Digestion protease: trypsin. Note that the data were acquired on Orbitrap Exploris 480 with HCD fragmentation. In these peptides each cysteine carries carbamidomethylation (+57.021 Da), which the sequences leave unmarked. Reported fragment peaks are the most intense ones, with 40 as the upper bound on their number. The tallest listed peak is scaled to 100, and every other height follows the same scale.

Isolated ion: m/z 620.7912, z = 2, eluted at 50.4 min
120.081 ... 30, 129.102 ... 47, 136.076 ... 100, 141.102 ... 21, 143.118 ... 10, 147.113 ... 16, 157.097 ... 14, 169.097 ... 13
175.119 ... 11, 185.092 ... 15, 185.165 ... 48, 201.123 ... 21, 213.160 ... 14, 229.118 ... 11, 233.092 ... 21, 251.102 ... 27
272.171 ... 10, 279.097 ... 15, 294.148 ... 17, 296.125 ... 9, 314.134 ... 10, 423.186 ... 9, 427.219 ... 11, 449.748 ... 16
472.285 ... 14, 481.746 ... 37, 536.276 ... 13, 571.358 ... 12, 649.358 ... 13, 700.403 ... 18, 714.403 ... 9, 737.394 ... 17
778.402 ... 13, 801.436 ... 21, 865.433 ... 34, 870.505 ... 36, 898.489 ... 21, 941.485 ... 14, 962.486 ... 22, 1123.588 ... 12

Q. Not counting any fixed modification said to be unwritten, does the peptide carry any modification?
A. Yes, record oxidation on M9.

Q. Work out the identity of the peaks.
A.
m/z 147.113: y1
m/z 294.148: y2
m/z 423.186: y3
m/z 536.276: y4
m/z 649.358: y5
m/z 778.402: y6
m/z 865.433: y7
m/z 962.486: y8
m/z 481.746: y8(2+)
m/z 279.097: b2
m/z 129.102: y1-H2O
m/z 714.403: y6-CH4SO
m/z 801.436: y7-CH4SO
m/z 898.489: y8-CH4SO
m/z 449.748: y8-CH4SO(2+)
m/z 251.102: a2
m/z 296.125: internal-PSE-H2O
m/z 314.134: internal-PSE
m/z 427.219: internal-PSEL
m/z 136.076: imm Y

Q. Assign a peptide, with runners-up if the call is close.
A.
1. YDPSELLEM(+15.99)K [almost certain, 99%]

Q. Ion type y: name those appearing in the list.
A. y1, y2, y3, y4, y5, y6, y7 and y8.

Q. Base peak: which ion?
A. m/z 136.076 is imm Y: the immonium ion of tyrosine.

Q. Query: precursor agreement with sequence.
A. The calculated m/z is 620.7919, so the error is -1.2 ppm.

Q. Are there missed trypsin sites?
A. No, none.